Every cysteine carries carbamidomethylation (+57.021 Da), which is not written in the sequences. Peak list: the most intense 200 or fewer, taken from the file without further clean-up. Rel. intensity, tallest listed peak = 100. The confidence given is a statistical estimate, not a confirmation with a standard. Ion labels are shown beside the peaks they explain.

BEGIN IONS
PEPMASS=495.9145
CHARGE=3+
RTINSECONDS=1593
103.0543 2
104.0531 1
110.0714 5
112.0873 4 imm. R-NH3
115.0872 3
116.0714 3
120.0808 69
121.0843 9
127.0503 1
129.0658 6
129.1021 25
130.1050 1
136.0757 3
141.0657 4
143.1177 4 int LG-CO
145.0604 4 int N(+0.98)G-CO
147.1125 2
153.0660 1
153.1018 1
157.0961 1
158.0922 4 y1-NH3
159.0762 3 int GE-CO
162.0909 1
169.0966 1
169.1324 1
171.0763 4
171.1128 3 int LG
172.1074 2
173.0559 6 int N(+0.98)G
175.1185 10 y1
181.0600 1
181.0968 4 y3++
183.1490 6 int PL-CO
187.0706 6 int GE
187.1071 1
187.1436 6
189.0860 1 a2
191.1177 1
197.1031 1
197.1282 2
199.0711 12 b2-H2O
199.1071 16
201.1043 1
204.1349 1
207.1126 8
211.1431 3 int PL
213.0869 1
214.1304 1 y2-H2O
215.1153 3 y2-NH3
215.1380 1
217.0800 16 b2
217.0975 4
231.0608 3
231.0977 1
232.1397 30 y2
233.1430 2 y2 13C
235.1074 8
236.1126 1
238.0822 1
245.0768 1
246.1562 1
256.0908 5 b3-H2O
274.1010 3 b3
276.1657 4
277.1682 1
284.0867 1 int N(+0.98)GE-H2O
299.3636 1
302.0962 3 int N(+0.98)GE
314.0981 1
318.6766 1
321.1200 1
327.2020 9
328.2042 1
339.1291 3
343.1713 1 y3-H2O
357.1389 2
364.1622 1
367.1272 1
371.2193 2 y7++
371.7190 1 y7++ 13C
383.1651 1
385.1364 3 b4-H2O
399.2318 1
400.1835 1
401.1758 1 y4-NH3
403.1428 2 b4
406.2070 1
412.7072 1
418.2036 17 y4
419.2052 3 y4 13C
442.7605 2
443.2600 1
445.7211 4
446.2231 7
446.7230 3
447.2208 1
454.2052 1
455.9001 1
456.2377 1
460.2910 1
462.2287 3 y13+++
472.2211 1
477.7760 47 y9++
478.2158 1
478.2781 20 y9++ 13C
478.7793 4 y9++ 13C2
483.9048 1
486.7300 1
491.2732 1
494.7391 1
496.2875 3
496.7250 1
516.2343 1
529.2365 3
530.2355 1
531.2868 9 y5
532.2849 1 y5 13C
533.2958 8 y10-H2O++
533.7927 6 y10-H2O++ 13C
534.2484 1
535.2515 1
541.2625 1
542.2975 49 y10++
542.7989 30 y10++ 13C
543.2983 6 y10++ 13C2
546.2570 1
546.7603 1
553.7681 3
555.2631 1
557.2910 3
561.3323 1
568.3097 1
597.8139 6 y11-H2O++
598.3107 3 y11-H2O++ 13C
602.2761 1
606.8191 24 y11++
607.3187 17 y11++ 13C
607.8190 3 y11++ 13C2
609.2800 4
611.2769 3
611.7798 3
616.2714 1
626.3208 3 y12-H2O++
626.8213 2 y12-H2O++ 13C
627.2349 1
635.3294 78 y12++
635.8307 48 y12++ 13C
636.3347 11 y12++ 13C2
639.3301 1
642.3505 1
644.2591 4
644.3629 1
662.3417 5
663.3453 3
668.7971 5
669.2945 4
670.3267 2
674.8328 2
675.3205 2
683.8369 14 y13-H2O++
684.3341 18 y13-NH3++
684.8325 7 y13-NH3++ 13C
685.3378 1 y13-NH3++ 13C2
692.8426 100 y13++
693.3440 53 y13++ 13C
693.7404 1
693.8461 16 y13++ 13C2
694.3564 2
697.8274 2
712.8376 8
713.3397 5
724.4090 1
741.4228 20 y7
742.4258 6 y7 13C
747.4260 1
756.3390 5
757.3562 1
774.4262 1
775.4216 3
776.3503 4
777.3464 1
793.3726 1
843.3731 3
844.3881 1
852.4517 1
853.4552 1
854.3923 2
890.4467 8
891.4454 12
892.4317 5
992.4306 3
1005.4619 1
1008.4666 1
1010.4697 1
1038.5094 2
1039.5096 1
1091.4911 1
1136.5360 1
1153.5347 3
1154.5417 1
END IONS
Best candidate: TN(+0.98)GEEGRPLLGEGR (prob. 99%)
Mods: deamidation on N2 | Theoretical neutral mass: 1484.7219 Da | Protein's organism: Toxoplasma gondii | Neutral mass: 1484.722 Da

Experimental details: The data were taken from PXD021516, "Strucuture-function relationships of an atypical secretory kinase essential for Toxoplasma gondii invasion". Species: Toxoplasma gondii GT1. Protease for the digest: trypsin. Acquisition instrument: Q Exactive Plus.